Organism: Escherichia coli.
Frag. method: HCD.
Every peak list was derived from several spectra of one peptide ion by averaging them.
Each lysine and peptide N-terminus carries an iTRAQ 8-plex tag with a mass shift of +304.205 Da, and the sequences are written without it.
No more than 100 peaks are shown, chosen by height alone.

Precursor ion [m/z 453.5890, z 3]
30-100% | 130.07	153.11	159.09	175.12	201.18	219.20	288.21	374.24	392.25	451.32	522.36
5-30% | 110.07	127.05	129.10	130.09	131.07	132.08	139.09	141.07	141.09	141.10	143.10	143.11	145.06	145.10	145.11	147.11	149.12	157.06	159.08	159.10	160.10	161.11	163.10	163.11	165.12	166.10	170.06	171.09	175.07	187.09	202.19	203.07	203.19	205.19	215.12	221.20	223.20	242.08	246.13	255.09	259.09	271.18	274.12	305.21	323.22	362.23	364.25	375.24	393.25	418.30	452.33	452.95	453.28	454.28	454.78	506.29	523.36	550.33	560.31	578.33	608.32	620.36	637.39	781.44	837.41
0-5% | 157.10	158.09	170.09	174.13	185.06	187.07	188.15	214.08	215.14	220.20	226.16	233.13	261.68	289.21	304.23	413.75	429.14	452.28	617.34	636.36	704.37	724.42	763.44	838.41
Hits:
1. SWGSDAK: secure
Theoretical neutral mass: 1357.7451 Da; Matched intensity: 29%; Bonds covered: 6 of 6; Protein match: Uncharacterized protein YgaM (ygaM, P0ADQ7); Taxon: Escherichia coli
Peaks accounted for: [(451.32, "y1"), (226.16, "y1++"), (522.36, "y2"), (261.68, "y2++"), (637.39, "y3"), (724.42, "y4"), (781.44, "y5"), (392.25, "b1"), (578.33, "b2"), (837.41, "b5"), (620.36, "y3-NH3"), (763.44, "y5-H2O"), (560.31, "b2-H2O"), (617.34, "b3-H2O"), (704.37, "b4-H2O"), (364.25, "a1"), (550.33, "a2"), (159.09, "Imm-W"), (305.21, "cleaved tag"), (160.10, "Imm-W isotope"), (393.25, "b1 isotope"), (523.36, "y2 isotope"), (838.41, "b5 isotope")]